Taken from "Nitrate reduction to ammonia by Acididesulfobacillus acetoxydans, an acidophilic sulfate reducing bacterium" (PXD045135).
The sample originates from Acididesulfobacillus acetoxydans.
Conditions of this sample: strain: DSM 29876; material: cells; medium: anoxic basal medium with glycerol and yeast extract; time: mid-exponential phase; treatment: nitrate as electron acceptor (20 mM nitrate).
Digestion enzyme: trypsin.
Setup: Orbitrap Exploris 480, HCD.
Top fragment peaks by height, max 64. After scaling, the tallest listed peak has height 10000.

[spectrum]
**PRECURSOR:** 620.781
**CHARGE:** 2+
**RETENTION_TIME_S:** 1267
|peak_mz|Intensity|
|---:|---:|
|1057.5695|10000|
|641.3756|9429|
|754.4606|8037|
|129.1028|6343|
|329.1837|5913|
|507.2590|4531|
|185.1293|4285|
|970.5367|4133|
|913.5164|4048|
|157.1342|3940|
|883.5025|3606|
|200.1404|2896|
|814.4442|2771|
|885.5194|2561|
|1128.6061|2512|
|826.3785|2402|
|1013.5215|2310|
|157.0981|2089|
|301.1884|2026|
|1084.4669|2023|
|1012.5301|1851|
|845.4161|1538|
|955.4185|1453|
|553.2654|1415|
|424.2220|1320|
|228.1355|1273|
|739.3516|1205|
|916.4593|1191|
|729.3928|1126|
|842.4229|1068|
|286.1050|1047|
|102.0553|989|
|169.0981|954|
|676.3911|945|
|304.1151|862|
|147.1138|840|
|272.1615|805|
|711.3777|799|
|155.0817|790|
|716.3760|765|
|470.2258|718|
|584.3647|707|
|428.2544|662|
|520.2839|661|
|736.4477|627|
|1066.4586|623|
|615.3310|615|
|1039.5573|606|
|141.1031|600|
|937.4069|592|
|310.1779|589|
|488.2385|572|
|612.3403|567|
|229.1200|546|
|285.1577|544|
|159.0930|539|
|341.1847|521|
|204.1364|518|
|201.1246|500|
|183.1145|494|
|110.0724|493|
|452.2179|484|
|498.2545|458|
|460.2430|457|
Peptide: GVEESWENYK
Confidence in the match: almost certain, 99%
Theoretical neutral mass: 1239.5408 Da
Matched intensity: 18%
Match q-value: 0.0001
Protein: CRISPR-associated protein APE2256 (DEACI_0431, A0A8S0WQR9)
Residues: 222-231
Measured neutral mass: 1239.547 Da
Residues the ladder does not order: G1-V2
Fragment assignments:
147.1138: y1
310.1779: y2
424.2220: y3
553.2654: y4
739.3516: y5
826.3785: y6
955.4185: y7
1084.4669: y8
157.0981: b2
937.4069: y7-H2O
1066.4586: y8-H2O
129.1028: a2
102.0553: Imm-E
159.0930: Imm-W
Probable co-eluting peptide: LASSELGRVPGGV, 2+, precursor 621.35. Ions: b2 185.1293, b3 272.1615, y4 329.1837, y5 428.2544, b5 488.2385, y7 641.3756, y8 754.4606, b8 814.4442, y9 883.5025, b9 913.5164, y10 970.5367, y11 1057.5695, y12 1128.6061